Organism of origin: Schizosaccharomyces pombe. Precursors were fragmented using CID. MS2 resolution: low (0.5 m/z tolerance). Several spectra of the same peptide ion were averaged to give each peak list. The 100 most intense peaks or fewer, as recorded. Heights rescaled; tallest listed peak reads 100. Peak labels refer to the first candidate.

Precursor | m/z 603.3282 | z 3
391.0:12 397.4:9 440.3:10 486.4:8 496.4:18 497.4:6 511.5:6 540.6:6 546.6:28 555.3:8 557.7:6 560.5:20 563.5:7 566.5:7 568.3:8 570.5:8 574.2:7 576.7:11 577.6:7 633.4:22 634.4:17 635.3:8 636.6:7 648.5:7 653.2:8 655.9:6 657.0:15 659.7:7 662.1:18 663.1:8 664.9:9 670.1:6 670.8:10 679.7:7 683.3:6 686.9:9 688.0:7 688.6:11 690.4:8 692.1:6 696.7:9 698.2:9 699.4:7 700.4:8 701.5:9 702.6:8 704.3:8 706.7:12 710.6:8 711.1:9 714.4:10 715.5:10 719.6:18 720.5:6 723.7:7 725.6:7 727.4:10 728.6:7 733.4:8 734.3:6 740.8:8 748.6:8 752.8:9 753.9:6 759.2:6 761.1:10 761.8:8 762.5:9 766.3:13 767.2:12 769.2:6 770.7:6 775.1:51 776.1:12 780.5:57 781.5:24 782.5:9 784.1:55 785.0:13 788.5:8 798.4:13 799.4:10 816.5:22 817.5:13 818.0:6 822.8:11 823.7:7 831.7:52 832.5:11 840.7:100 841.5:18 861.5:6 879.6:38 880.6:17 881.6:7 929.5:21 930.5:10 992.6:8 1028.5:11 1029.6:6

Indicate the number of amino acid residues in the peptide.
15 residues.

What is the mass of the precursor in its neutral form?
Applying (m/z − 1.00728) × 3 yields 1806.963 Da.

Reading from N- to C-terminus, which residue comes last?
Lysine (K).

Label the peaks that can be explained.
397.4 is y(3) | 496.4 is y(4) | 633.4 is y(5) | 780.5 is y(6) | 879.6 is y(7) | 440.3 is y(7)(2+) | 992.6 is y(8) | 662.1 is y(11)(2+) | 719.6 is y(12)(2+) | 784.1 is y(13)(2+) | 840.7 is y(14)(2+) | 486.4 is b(4) | 816.5 is b(7) | 929.5 is b(8) | 1028.5 is b(9) | 657.0 is b(11)(2+) | 706.7 is b(12)(2+) | 775.1 is b(13)(2+) | 831.7 is b(14)(2+) | 762.5 is y(6)-18 | 798.4 is b(7)-18 | 497.4 is y(4) M+1 | 781.5 is y(6) M+1 | 817.5 is b(7) M+1 | 880.6 is y(7) M+1 | 930.5 is b(8) M+1 | 1029.6 is b(9) M+1

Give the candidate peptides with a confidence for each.
KIEDDNTLVFHVHLK
How sure: 99%

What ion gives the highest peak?
The peak at m/z 840.7 is the ion y(14)(2+), which here means the last 14 residues (IEDDNTLVFHVHLK), charge 2+.

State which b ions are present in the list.
b4, b7, b8, b9, b11, b12, b13 and b14.

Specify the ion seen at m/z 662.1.
m/z 662.1: y(11)(2+), the last 11 residues (DNTLVFHVHLK), charge 2+.